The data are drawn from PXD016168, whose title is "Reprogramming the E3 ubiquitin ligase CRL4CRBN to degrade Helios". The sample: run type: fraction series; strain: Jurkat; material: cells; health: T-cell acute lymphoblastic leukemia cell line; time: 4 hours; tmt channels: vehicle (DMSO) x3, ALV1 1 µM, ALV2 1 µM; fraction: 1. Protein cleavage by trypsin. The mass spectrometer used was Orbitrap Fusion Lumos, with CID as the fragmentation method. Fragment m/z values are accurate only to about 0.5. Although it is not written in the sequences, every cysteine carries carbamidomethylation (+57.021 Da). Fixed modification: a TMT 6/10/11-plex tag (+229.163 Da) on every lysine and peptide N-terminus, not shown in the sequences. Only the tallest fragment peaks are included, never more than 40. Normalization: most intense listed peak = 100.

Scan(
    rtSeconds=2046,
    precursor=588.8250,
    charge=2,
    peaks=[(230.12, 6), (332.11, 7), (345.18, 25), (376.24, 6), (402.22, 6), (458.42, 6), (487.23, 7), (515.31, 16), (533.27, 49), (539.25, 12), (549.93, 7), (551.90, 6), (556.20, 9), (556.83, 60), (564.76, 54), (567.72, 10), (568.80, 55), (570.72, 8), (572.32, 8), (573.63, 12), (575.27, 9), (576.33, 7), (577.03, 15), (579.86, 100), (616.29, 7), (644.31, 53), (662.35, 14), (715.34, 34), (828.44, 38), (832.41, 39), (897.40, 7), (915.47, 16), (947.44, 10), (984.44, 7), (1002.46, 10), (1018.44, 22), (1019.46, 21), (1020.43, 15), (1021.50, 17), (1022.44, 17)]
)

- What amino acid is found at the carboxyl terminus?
  Arginine (R).

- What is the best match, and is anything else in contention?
  DGIEALSSR 0.99

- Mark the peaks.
    533.27 y5
  662.35 y6 +E
  832.41 y8 +GI
  345.18 b1 +D
  402.22 b2 +G
  515.31 b3 +I
  644.31 b4 +E
  715.34 b5 +A
  828.44 b6 +L
  915.47 b7 +S
  1002.46 b8 +S
  332.11 y3-NH3
  897.40 b7-H2O
  984.44 b8-H2O
  487.23 a3
  616.29 a4
  579.86 p-H2O(2+)

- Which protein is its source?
  Ubiquitin carboxyl-terminal hydrolase 24 (USP24, Q9UPU5), residues 1263 to 1271.

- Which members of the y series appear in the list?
  y5, y6 and y8.

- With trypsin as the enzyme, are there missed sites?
  None were missed.